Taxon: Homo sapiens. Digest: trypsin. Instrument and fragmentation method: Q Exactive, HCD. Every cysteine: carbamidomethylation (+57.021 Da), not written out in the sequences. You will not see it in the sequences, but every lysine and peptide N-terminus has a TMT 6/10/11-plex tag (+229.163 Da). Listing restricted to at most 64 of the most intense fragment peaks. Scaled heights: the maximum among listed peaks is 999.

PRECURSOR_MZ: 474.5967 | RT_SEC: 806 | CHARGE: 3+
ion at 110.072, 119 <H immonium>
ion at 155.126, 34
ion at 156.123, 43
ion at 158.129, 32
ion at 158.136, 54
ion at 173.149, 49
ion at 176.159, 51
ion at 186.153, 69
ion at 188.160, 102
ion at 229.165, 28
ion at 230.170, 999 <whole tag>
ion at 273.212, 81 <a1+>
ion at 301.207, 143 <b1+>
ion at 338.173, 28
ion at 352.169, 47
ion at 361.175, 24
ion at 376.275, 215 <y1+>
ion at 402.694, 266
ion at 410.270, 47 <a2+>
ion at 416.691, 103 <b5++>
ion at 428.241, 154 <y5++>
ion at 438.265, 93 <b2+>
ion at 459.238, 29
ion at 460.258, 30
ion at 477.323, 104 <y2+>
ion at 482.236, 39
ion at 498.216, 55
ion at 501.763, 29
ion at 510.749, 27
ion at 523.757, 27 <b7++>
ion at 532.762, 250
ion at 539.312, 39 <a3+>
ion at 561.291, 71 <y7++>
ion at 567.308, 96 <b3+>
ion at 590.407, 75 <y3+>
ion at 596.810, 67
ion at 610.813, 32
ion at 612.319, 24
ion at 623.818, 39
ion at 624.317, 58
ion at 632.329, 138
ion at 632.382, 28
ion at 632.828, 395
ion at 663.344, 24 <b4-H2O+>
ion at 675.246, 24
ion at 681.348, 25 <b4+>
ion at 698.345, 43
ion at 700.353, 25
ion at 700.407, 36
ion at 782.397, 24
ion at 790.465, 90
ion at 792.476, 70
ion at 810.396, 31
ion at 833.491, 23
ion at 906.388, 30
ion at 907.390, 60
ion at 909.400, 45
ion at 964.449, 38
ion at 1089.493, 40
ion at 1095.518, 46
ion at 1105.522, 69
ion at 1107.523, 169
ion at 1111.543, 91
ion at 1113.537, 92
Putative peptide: AHENEITK and a sodium ion in place of a proton (+21.982 Da), position not fixed by the fragments (fairly high)
From protein: Decorin (DCN, P07585)
Location: 157-164
Neutral mass: 1420.768 Da